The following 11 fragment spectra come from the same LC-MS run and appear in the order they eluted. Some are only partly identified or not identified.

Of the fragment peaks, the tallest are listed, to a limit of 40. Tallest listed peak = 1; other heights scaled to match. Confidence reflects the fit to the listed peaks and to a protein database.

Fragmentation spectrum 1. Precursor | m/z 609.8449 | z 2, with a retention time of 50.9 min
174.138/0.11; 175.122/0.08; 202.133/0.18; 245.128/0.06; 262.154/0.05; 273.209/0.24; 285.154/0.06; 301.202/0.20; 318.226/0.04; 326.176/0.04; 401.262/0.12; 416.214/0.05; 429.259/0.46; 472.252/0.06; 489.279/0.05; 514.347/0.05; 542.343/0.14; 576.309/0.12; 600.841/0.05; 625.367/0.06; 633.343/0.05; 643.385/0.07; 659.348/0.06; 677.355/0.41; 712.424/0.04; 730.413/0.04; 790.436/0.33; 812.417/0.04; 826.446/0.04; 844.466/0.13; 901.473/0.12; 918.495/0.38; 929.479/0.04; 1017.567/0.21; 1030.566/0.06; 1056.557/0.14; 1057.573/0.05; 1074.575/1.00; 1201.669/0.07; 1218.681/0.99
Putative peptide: [iTRAQ4plex]-GVQITSNISR
Certainty: near certain
Other possibilities: none close
Modifications: an iTRAQ 4-plex tag on the N-terminus
Share of listed intensity explained: 60%
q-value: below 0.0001
Precursor neutral mass: 1217.675 Da
Assignments: [(429.259, "b3"), (677.355, "y6"), (918.495, "y8"), (790.436, "y7"), (273.209, "a2"), (1017.567, "y9"), (301.202, "b2"), (202.133, "b1"), (542.343, "b4"), (844.466, "b7"), (576.309, "y5"), (401.262, "a3"), (901.473, "y8-NH3"), (174.138, "a1"), (175.122, "y1"), (643.385, "b5"), (472.252, "y4-NH3"), (659.348, "y6-H2O"), (245.128, "y2-NH3"), (625.367, "b5-H2O"), (514.347, "a4"), (262.154, "y2"), (416.214, "internal ITSN"), (600.841, "prec-H2O++"), (489.279, "y4"), (712.424, "b6-H2O"), (826.446, "b7-H2O"), (730.413, "b6")]

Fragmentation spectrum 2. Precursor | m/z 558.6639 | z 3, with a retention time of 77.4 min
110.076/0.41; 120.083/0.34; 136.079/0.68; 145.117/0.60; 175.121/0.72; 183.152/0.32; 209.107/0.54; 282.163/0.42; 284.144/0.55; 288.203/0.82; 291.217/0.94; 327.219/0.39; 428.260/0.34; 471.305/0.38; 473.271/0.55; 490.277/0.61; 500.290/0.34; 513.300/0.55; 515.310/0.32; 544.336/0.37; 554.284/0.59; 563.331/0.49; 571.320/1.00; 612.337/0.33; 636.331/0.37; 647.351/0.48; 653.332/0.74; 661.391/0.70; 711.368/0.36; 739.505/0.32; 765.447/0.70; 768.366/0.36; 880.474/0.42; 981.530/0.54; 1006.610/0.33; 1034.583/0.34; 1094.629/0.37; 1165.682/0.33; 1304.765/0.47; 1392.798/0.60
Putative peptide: [iTRAQ4plex]-HAPLLTGLRPGELR
Certainty: very likely
Other possibilities: none close
Modifications: an iTRAQ 4-plex tag on the N-terminus
Share of listed intensity explained: 30%
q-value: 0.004
Precursor neutral mass: 1672.970 Da
Assignments: [(571.320, "y5"), (288.203, "y2"), (175.121, "y1"), (661.391, "y12++"), (554.284, "y5-NH3"), (981.530, "y9-NH3"), (1304.765, "y12-NH3"), (282.163, "b1"), (1094.629, "y10-NH3"), (428.260, "internal TGLR")]

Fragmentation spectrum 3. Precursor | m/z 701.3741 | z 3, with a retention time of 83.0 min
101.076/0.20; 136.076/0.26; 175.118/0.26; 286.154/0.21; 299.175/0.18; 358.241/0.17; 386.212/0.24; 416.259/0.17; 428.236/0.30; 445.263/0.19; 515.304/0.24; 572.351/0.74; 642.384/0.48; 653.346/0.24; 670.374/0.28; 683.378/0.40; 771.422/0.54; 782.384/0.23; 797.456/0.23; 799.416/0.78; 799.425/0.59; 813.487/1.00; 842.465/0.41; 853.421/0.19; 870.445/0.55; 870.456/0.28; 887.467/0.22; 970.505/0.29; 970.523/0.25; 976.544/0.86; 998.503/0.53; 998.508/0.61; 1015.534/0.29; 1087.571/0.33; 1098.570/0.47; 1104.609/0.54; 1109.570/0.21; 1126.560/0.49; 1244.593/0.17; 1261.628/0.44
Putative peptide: [iTRAQ4plex]-GRSPQEAQQYLQGVIQR
Certainty: near certain
Other possibilities: none close
Modifications: an iTRAQ 4-plex tag on the N-terminus
Share of listed intensity explained: 62%
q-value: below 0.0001
Precursor neutral mass: 2101.100 Da
Assignments: [(813.487, "y7"), (976.544, "y8"), (799.416, "b6"), (572.351, "y5"), (998.508, "b8"), (1104.609, "y9"), (771.422, "a6"), (1126.560, "b9"), (1098.570, "a9"), (683.378, "y6-NH3"), (1087.571, "y9-NH3"), (428.236, "b3-NH3"), (870.456, "b7"), (670.374, "b5"), (136.076, "imm(Y)"), (175.118, "y1"), (653.346, "b5-NH3"), (782.384, "b6-NH3"), (286.154, "y2-NH3"), (853.421, "b7-NH3"), (445.263, "b3"), (416.259, "y3")]

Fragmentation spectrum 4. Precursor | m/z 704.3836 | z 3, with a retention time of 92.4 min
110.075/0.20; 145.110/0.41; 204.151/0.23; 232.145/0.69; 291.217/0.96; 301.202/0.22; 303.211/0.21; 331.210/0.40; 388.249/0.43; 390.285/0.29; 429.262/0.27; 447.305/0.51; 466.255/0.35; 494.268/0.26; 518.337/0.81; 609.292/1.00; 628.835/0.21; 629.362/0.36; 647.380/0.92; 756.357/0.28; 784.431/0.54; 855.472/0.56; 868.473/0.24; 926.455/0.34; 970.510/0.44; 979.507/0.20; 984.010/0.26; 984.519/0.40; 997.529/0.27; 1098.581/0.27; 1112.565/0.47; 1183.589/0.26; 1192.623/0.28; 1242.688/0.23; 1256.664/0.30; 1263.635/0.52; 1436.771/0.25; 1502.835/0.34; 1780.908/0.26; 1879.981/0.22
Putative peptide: [iTRAQ4plex]-SVYDFIK[iTRAQ4plex]DAHEAGVK[iTRAQ4plex]
Certainty: near certain
Other possibilities: none close
Modifications: an iTRAQ 4-plex tag on the N-terminus, an iTRAQ 4-plex tag on K7 and an iTRAQ 4-plex tag on K15
Share of listed intensity explained: 63%
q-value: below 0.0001
Precursor neutral mass: 2110.129 Da
Assignments: [(609.292, "b4"), (291.217, "y1"), (647.380, "y5"), (518.337, "y4"), (232.145, "b1"), (855.472, "y7"), (784.431, "y6"), (447.305, "y3"), (970.510, "y8"), (331.210, "b2"), (629.362, "y5-H2O"), (1502.835, "y11"), (1256.664, "b8"), (390.285, "y2"), (756.357, "b5"), (1780.908, "y13"), (494.268, "b3"), (1242.688, "y9"), (1879.981, "y14"), (303.211, "a2"), (628.835, "b8++")]

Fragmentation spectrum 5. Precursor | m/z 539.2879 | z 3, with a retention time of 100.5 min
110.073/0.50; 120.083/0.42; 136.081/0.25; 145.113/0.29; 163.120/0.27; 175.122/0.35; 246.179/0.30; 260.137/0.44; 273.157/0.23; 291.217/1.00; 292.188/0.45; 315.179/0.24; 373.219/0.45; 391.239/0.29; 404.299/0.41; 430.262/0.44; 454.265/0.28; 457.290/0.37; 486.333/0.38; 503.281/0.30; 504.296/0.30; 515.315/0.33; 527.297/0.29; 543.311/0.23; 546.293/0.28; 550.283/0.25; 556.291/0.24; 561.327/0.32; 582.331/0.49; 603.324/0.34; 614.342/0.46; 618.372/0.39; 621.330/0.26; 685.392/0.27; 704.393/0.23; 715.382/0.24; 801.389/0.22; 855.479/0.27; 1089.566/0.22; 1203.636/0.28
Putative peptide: [iTRAQ4plex]-DIPTPDESMVVIR
Certainty: very likely
Other possibilities: none close
Modifications: an iTRAQ 4-plex tag on the N-terminus
Share of listed intensity explained: 12%
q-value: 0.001
Precursor neutral mass: 1614.842 Da
Assignments: [(373.219, "b2"), (260.137, "b1"), (486.333, "y4"), (175.122, "y1")]

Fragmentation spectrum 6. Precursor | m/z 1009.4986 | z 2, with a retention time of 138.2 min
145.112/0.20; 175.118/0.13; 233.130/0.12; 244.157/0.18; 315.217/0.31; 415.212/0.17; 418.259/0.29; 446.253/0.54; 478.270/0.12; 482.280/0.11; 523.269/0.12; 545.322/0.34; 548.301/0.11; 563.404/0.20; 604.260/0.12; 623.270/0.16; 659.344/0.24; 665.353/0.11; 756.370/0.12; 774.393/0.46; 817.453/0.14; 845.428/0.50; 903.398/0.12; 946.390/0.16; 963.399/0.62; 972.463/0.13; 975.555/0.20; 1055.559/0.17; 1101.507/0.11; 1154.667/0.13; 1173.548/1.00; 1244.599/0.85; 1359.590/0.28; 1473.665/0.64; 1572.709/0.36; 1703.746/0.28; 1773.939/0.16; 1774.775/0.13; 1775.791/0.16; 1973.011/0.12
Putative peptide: [iTRAQ4plex]-VAMVNDAPLPGGEC[Methylthio]LWR
Certainty: near certain
Other possibilities: none close
Modifications: an iTRAQ 4-plex tag on the N-terminus and methylthio (MMTS) blocking on C14
Share of listed intensity explained: 69%
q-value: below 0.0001
Precursor neutral mass: 2016.983 Da
Assignments: [(1173.548, "y10"), (1244.599, "y11"), (1473.665, "y13"), (963.399, "y8"), (446.253, "b3"), (845.428, "b7"), (774.393, "b6"), (1572.709, "y14"), (545.322, "b4"), (315.217, "b2"), (418.259, "a3"), (1703.746, "y15"), (1055.559, "b9"), (946.390, "y8-NH3"), (623.270, "y4"), (1775.791, "y16 isotope"), (1774.775, "y16"), (175.118, "y1"), (756.370, "b6-H2O")]

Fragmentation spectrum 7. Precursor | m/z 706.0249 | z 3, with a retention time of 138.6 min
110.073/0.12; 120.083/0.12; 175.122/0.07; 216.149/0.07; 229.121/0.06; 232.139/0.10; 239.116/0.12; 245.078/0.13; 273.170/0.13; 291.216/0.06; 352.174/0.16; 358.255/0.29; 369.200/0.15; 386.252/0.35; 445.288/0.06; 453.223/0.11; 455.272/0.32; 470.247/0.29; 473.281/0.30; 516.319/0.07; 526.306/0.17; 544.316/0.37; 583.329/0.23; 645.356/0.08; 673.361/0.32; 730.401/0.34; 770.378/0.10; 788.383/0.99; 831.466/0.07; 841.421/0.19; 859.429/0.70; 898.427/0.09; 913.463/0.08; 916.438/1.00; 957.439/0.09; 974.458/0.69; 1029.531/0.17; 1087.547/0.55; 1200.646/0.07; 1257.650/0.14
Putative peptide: [iTRAQ4plex]-AGLSAEDAGILDEFLTHGR
Certainty: near certain
Other possibilities: none close
Modifications: an iTRAQ 4-plex tag on the N-terminus
Share of listed intensity explained: 95%
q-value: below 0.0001
Precursor neutral mass: 2115.053 Da
Assignments: [(916.438, "b9"), (788.383, "b7"), (859.429, "b8"), (974.458, "y8"), (1087.547, "y9"), (544.316, "b5"), (386.252, "b3"), (730.401, "y6"), (673.361, "b6"), (455.272, "b4-H2O"), (473.281, "b4"), (470.247, "y4"), (358.255, "a3"), (583.329, "y5"), (841.421, "b8-H2O"), (1029.531, "b10"), (526.306, "b5-H2O"), (352.174, "y3-NH3"), (369.200, "y3"), (1257.650, "b12"), (273.170, "b2"), (245.078, "internal ED"), (110.073, "imm(H)"), (120.083, "imm(F)"), (453.223, "y4-NH3"), (232.139, "y2"), (770.378, "b7-H2O"), (957.439, "y8-NH3"), (898.427, "b9-H2O"), (913.463, "y17-H2O++"), (175.122, "y1"), (216.149, "b1"), (1200.646, "y10"), (445.288, "a4")]

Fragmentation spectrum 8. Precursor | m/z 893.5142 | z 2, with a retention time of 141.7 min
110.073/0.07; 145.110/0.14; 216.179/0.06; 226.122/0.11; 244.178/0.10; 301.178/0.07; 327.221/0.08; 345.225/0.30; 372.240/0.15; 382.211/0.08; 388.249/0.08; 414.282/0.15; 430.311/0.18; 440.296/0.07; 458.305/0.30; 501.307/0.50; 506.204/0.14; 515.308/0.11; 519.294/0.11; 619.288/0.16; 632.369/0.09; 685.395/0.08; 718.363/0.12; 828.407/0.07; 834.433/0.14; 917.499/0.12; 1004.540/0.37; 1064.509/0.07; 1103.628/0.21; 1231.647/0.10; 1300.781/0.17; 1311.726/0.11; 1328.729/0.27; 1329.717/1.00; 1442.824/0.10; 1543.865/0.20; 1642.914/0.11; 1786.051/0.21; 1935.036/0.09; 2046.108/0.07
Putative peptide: [iTRAQ4plex]-VTLPQVGIFADGVAVR
Certainty: very likely
Other possibilities: none close
Modifications: an iTRAQ 4-plex tag on the N-terminus
Share of listed intensity explained: 44%
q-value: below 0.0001
Precursor neutral mass: 1785.014 Da
Assignments: [(501.307, "y5"), (1004.540, "y10"), (345.225, "b2"), (458.305, "b3"), (1328.729, "y13"), (1103.628, "y11"), (430.311, "a3"), (834.433, "y8"), (145.110, "intact tag"), (1311.726, "y13-NH3"), (244.178, "b1"), (1231.647, "y12"), (327.221, "b2-H2O"), (440.296, "b3-H2O"), (216.179, "a1")]

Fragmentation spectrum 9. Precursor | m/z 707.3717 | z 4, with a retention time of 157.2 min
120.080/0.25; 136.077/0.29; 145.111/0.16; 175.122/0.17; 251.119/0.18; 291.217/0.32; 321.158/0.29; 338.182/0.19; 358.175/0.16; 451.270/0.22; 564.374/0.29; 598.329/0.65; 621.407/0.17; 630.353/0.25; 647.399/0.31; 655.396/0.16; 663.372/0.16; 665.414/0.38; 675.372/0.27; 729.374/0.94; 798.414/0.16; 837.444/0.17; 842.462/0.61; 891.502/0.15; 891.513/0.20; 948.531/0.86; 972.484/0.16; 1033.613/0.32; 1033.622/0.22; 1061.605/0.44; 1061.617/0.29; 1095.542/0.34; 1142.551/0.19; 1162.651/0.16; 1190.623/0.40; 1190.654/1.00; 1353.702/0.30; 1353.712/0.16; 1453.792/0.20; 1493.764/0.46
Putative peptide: [iTRAQ4plex]-VGITDHAQELLGDLVFVEAPETGK[iTRAQ4plex]
Certainty: toss-up
Other possibilities: none close
Precursor neutral mass: 2825.458 Da
Assignments: [(729.374, "y6-NH3"), (1493.764, "b13"), (1190.623, "b10-H2O"), (1095.542, "b9"), (291.217, "y1"), (675.372, "y5"), (120.080, "imm(F)"), (630.353, "b5")]

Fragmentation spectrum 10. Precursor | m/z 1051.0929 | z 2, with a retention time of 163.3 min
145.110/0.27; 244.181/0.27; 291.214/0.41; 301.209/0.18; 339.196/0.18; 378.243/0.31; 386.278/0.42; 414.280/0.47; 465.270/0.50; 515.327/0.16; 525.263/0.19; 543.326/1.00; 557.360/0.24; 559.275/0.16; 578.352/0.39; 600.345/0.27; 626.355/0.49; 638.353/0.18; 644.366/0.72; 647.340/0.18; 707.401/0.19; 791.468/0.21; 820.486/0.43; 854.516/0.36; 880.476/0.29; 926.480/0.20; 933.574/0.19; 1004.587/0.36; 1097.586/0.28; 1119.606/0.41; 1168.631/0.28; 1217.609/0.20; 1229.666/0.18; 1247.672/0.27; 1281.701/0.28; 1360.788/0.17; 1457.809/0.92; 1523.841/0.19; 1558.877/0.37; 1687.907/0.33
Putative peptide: [iTRAQ4plex]-VGLETPLQDAILEISSK[iTRAQ4plex]
Certainty: near certain
Other possibilities: none close
Modifications: an iTRAQ 4-plex tag on the N-terminus and an iTRAQ 4-plex tag on K17
Share of listed intensity explained: 77%
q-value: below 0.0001
Precursor neutral mass: 2100.171 Da
Assignments: [(543.326, "b4"), (1457.809, "y12"), (644.366, "b5"), (465.270, "y3"), (626.355, "b5-H2O"), (414.280, "b3"), (820.486, "y6"), (386.278, "a3"), (291.214, "y1"), (578.352, "y4"), (1558.877, "y13"), (854.516, "b7"), (1004.587, "y8"), (1687.907, "y14"), (378.243, "y2"), (1281.701, "b11"), (1097.586, "b9"), (1168.631, "b10"), (1247.672, "y10"), (244.181, "b1"), (707.401, "y5"), (933.574, "y7"), (1523.841, "b13"), (525.263, "internal PLQDA"), (1229.666, "y10-H2O"), (1360.788, "y11"), (515.327, "a4")]

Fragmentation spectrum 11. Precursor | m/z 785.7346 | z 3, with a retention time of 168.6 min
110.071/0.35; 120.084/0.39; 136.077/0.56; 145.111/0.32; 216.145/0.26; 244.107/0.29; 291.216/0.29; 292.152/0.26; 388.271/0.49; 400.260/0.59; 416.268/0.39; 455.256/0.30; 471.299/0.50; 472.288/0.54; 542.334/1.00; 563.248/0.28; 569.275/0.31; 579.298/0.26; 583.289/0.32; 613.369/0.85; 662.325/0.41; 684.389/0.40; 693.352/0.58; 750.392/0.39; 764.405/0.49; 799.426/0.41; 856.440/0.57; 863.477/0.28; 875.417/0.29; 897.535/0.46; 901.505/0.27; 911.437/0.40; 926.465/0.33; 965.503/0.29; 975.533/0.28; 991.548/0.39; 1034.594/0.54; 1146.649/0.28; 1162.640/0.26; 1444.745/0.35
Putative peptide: [iTRAQ4plex]-ASIYNAM[Oxidation]PEAGVQILADYLR
Certainty: very likely
Other possibilities: none close
Modifications: an iTRAQ 4-plex tag on the N-terminus and oxidation on M7
Share of listed intensity explained: 26%
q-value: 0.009
Precursor neutral mass: 2354.182 Da
Assignments: [(693.352, "b5"), (136.077, "imm(Y)"), (388.271, "a3"), (764.405, "b6"), (911.437, "b7"), (416.268, "b3"), (991.548, "y8"), (1444.745, "y13"), (863.477, "y7"), (216.145, "b1")]

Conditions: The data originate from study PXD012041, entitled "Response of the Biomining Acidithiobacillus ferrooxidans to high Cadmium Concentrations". Biological source: Acidithiobacillus ferrooxidans ATCC 53993. Sample details: strain: ATCC 53993; material: cells; itraq mix: control (114), adapted to 100 mM CdSO4 (115), 60 min shock in 75 mM CdSO4 (116). enzyme=trypsin. Measurements were performed with TripleTOF 5600 as the instrument.